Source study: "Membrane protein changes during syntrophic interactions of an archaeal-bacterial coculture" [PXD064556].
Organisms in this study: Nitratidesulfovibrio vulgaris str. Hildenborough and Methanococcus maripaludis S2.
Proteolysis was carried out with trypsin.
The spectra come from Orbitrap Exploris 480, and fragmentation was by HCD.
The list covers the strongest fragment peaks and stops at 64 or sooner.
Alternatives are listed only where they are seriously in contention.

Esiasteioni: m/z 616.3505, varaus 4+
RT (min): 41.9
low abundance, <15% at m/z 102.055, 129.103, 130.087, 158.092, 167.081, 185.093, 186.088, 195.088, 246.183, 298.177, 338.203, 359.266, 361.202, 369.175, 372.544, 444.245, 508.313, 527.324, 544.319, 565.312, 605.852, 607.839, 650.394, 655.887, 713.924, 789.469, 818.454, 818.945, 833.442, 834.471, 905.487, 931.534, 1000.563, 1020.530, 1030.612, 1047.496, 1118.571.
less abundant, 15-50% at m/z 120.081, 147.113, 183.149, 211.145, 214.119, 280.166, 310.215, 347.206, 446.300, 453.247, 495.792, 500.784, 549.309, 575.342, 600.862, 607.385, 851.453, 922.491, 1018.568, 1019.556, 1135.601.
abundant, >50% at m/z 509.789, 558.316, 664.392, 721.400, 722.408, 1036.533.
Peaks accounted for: y1 +K at 147.113; y2 +V at 246.183; y3 +L at 359.266; y4 +S at 446.300; y5 +E at 575.342; y6 +F at 722.408; y7 +E at 851.453; y8 +A at 922.491; y9 +N at 1036.533; y10 +V at 1135.601; b2 +GH at 195.088; b5 +KIE at 565.312; b7 +GV at 721.400; b7 2+ at 361.202; b8 +P at 818.454; b9 +S at 905.487; b9 2+ at 453.247; b10 +L at 1018.568; b10 2+ at 509.789; b11 2+ +P at 558.316; b11 3+ at 372.544; b13 2+ +LV at 664.392; b14 2+ +V at 713.924; y1-H2O at 129.103; y1-NH3 at 130.087; y7-H2O at 833.442; y10-NH3 at 1118.571; b9-H2O 2+ at 444.245; b10-H2O at 1000.563; b10-H2O 2+ at 500.784; b11-H2O 2+ at 549.309; b12-H2O 2+ at 605.852; int NA-CO at 158.092; int PS-H2O at 167.081; int LP-CO at 183.149; int PS at 185.093; int NA at 186.088; int LP at 211.145; int VN at 214.119; int PSL-H2O at 280.166; int PSL at 298.177; int PLV at 310.215; int PSLPL at 508.313; int PSLPLV at 607.385; imm(E) at 102.055; imm(F) at 120.081
Assignment: GHKIEGVPSLPLVVNAEFESLVK
Estimated confidence: 0.99
Alternatives: n/a
Precursor error: +6.0 ppm | Explained intensity: 84% | Bond coverage: 17 of 22 | Protein match: Large ribosomal subunit protein uL4 (rpl4, P60846) | Observed mass: 2461.373 Da | Residues the ladder does not order: G1-H2, K3-E5, G6-V7, L12-V13